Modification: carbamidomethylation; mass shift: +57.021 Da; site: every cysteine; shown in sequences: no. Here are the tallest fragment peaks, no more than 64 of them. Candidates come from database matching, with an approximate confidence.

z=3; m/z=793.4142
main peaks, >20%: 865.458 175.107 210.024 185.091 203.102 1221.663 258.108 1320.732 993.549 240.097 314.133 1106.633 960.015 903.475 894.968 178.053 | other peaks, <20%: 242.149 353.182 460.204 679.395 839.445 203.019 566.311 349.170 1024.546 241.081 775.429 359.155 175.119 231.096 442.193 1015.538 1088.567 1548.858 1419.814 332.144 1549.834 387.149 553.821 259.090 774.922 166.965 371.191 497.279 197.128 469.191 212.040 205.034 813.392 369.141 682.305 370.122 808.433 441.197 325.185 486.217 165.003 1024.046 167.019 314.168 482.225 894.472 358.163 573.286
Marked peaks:
865.458	y7
175.107	a2
185.091	b2-18
203.102	b2
1221.663	y10
258.108	internal EQ
1320.732	y11
993.549	y8
240.097	internal EQ-18
314.133	b3-18
1106.633	y9
960.015	y16^2+
903.475	y15^2+
894.968	y15-17^2+
242.149	internal QL
353.182	internal EQL-18
460.204	b4
679.395	y5
839.445	y14^2+
566.311	y4
1024.546	y17^2+ M+1
241.081	internal EE-18
775.429	y13^2+ M+1
359.155	internal TEQ
175.119	y1
231.096	internal TE
442.193	b4-18
1015.538	y17-17^2+
1088.567	y18^2+
332.144	b3
387.149	internal QEE
553.821	y9^2+
259.090	internal EE
774.922	y13^2+
371.191	internal EQL
497.279	y8^2+
369.141	internal QEE-18
808.433	y6
486.217	internal QEEV
1024.046	y17^2+
314.168	internal VVD
894.472	y15-18^2+
358.163	internal EEV
573.286	b5
Likeliest peptide: TTEQLQEEVVDLKGELFMLR
Match probability: 0.99
Other possibilities: none in contention
Share of listed intensity explained: 79%
Bond coverage: 15 of 19
Residues whose order the peaks leave open: E8-V9, F17-L19

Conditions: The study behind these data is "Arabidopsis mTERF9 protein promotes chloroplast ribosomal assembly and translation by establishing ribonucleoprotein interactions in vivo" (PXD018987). Material from Arabidopsis thaliana was analysed. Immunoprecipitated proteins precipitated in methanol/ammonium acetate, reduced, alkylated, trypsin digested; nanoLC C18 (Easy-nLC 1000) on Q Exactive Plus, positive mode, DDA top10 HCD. The proteins had been digested by trypsin.